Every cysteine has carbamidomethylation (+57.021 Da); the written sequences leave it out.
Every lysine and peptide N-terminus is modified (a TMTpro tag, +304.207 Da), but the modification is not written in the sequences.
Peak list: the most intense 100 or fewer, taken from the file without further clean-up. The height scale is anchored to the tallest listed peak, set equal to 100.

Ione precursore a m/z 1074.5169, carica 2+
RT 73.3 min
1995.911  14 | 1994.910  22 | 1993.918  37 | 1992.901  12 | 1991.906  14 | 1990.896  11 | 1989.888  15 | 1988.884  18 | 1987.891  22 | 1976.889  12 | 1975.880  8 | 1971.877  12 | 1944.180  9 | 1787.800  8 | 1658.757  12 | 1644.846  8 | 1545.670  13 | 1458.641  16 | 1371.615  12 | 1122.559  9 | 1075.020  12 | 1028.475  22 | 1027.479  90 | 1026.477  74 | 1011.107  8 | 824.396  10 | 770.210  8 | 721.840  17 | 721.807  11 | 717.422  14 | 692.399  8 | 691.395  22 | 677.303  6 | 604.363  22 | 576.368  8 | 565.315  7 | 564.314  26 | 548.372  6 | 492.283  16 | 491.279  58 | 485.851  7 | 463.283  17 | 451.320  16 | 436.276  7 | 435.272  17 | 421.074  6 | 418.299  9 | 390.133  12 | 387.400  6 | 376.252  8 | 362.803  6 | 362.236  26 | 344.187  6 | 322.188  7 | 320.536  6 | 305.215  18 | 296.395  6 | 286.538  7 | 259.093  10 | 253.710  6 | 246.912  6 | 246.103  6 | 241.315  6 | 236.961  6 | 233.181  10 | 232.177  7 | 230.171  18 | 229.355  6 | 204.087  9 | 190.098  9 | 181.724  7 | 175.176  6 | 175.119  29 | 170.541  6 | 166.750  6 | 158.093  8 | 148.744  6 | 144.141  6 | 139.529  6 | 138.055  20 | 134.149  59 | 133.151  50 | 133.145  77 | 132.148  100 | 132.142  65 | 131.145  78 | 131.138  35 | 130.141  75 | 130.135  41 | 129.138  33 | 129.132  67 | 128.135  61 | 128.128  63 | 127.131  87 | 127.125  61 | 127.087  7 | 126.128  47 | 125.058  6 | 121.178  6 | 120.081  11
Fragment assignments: Imm-F (120.081), reporter (126.128), reporter (127.125), reporter (127.131), reporter (128.128), reporter (128.135), reporter (129.132), reporter (129.138), reporter (130.135), reporter (130.141), reporter (131.138), reporter (131.145), reporter (132.142), reporter (132.148), reporter (133.145), reporter (133.151), reporter (134.149), y1-NH3 (158.093), y1 (175.119), whole tag (305.215), y2 (322.188), b1 (362.236), int(MEE) (390.133), y3 (435.272), y3 isotope (436.276), a2 (463.283), b2 (491.279), b2 isotope (492.283), y4 (564.314), y4 isotope (565.315), a3 (576.368), b3 (604.363), b4 (691.395), b4 isotope (692.399), y6 (824.396), y8 (1026.477), y8 isotope (1027.479), y8 2nd isotope (1028.475), b8 (1122.559)
Candidates:
#1 GEISSTQDAMMEEIFR, probability 99%
Theoretical neutral mass: 2147.0199 Da
Error: -0.3 ppm
Backbone bonds with an ion: 10 of 15
Organism: Rattus norvegicus
Order taken from the database: S5-D8, A9-M10, M11-E12

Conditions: The sample was taken from Rattus norvegicus. Conditions of this sample: material: whole brain. The proteins underwent trypsin digestion. How were the spectra acquired? On Orbitrap Fusion, using HCD.